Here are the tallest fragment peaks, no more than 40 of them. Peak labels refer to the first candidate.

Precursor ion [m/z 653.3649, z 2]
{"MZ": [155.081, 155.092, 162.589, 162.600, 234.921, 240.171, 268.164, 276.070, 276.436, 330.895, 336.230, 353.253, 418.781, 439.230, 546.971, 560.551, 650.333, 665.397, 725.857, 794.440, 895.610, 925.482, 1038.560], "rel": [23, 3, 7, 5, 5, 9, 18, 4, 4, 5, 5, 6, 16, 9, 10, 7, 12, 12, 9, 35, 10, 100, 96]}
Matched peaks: y3 +TYR (439.23), y5 +LL (665.40), y6 +E (794.44), y7 +M (925.48), y8 +L (1038.56), b2 +GP (155.08), b3 +I (268.16), a3 (240.17)
Suggested sequence: GPILMELLTYR
Confidence: 99%
Modified residues: none | Elemental formula: C60H100N14O16S | Monoisotopic mass: 1304.7162 Da

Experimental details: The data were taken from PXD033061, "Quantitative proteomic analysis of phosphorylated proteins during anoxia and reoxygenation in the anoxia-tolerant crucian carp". Species of origin: Carassius carassius. Sample conditions: material: brain; extract: phosphopeptides (TiO2 enrichment). The proteins were cleaved with trypsin. These spectra were measured on Q Exactive.